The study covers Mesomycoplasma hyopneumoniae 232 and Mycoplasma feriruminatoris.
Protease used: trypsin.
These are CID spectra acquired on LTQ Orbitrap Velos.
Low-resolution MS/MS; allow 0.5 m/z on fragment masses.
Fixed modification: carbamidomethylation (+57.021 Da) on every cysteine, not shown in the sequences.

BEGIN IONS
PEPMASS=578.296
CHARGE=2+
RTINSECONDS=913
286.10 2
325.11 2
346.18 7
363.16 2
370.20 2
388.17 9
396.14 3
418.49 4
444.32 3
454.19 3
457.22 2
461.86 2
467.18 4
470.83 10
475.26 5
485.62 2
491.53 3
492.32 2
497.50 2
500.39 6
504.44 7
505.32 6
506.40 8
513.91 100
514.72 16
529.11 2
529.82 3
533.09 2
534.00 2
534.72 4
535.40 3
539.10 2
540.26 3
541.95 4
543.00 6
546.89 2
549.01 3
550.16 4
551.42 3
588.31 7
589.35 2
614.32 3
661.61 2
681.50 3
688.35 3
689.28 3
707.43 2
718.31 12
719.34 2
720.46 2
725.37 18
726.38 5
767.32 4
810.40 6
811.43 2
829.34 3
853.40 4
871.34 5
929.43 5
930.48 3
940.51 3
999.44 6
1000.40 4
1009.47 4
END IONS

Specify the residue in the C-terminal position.
That is lysine (K).

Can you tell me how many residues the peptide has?
It contains 12 residues.

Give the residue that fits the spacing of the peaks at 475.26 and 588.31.
Difference 113.05, in line with leucine or isoleucine (L/I) (residue mass 113.08).

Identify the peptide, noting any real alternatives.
{"SGASQHLEAGAK": "90%"}

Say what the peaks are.
346.18 = y4, 457.22 = y5-H2O, 470.83 = y9++, 475.26 = y5, 540.26 = a6, 550.16 = b6-H2O, 588.31 = y6, 589.35 = y6 isotope, 707.43 = y7-H2O, 725.37 = y7, 726.38 = y7 isotope, 810.40 = b8, 811.43 = b8 isotope, 940.51 = y9, 1009.47 = b11

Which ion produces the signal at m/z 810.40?
Ion b8 is the peak at m/z 810.40: the first 8 residues (SGASQHLE), charge 1+.

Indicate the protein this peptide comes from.
Glyceraldehyde-3-phosphate dehydrogenase (gap, Q602B4, Mesomycoplasma hyopneumoniae), residues 109 to 120.

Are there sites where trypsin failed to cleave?
None.